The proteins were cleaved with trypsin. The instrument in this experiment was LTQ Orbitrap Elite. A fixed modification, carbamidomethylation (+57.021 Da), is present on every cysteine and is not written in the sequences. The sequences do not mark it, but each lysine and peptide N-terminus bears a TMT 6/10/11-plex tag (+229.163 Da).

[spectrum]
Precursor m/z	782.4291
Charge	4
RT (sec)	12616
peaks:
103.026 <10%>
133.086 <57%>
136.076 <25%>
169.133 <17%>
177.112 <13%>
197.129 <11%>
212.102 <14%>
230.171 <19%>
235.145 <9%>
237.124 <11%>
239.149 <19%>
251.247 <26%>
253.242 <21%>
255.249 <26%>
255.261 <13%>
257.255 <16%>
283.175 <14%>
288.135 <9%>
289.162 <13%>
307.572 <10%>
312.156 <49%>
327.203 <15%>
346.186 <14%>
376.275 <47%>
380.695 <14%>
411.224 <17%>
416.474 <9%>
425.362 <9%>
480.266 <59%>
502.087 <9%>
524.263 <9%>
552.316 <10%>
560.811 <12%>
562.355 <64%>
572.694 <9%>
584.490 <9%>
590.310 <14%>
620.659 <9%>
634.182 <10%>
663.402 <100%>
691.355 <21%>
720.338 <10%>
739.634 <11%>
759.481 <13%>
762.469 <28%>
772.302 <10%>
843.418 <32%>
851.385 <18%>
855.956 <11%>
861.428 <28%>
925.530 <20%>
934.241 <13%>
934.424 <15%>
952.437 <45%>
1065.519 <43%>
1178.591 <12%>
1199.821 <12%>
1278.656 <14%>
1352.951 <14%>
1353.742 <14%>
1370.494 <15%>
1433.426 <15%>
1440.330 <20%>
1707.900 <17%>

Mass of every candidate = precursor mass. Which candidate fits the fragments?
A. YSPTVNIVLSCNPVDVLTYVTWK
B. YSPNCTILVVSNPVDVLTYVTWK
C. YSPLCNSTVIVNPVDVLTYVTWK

Option B, YSPNCTILVVSNPVDVLTYVTWK.

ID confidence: 0.99
Fragment annotation: y3 663.402; y2 562.355; b2 480.266; internal PVD 312.156; y1 376.275; b6 952.437; b7 1065.519; y4 762.469; Y immonium 136.076; b4 691.355; y5 925.530; whole tag 230.171; b5 851.385; internal PVDV 411.224; b6-H2O 934.424; y9 1353.742; b8 1178.591